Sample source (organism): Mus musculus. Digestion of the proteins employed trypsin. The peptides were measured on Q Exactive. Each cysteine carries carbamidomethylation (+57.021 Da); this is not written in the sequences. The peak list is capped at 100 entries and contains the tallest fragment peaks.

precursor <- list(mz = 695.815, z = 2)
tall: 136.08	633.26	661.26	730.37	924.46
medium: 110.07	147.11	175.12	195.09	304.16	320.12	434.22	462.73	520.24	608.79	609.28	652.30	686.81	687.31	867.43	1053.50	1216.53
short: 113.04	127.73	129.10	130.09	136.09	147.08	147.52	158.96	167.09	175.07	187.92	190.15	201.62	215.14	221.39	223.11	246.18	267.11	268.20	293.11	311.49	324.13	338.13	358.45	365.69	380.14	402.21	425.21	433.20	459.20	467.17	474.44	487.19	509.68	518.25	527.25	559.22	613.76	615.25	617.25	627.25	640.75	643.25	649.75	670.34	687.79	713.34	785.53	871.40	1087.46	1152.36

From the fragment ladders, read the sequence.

Precursor neutral mass is 1389.615 Da (m/z 695.815, charge state 2+).

The y ladder begins at 19.018 (water plus a proton) and is read from the C-terminus:
y1 175.12: +156.10 = R
y2 304.16: +129.04 = E
y3 433.20: +129.04 = E
y4 520.24: +87.04 = S
y6 730.37: +210.13 = a gap, perhaps L/I + P
y7 867.43: +137.06 = H
y8 924.46: +57.03 = G
y9 1053.50: +129.04 = E
From the final y ion to the whole peptide (MH+): 337.12 = unidentified residues

Reading the b ions from the N-terminus, with a proton (1.007) as the start:
b2 175.07: +174.06 = tentatively S + S
b3 338.13: +163.06 = Y
b4 467.17: +129.04 = E
b6 661.26: +194.09 = a gap, perhaps G + H, or P + P
b8 871.40: +210.14 = a gap, perhaps L/I + P
b10 1087.46: +216.06 = a gap, perhaps D + T, or E + S
Between the last b ion and the whole peptide (MH+ - H2O): 285.15 = a gap, perhaps E + R, or V + W

Combined: [174.06 Da]YEGH[210.14 Da]SEER. These steps give only the mass of each gap.

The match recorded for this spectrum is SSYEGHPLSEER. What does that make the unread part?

174.06 = SS (calculated 174.064)
210.14 = PL (calculated 210.137)
Its calculated mass is 1389.616 Da, and the precursor gives 1389.615.

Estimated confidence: 0.99
Fragment ions: [(110.07, "immonium H"), (136.08, "immonium Y"), (147.08, "a2"), (167.09, "internal GH-CO"), (175.07, "b2"), (175.12, "y1"), (195.09, "internal GH"), (293.11, "internal YE"), (304.16, "y2"), (320.12, "b3-H2O"), (324.13, "internal EGH"), (338.13, "b3"), (365.69, "y6²⁺"), (380.14, "internal SYE"), (425.21, "y7-H2O²⁺"), (433.20, "y3"), (434.22, "y7²⁺"), (462.73, "y8²⁺"), (467.17, "b4"), (518.25, "y9-H2O²⁺"), (520.24, "y4"), (527.25, "y9²⁺"), (608.79, "y10²⁺"), (643.25, "b6-H2O"), (652.30, "y11²⁺"), (661.26, "b6"), (686.81, "p-H2O²⁺"), (687.31, "p-NH3²⁺"), (713.34, "y6-NH3"), (730.37, "y6"), (867.43, "y7"), (871.40, "b8"), (924.46, "y8"), (1053.50, "y9"), (1087.46, "b10"), (1216.53, "b11")]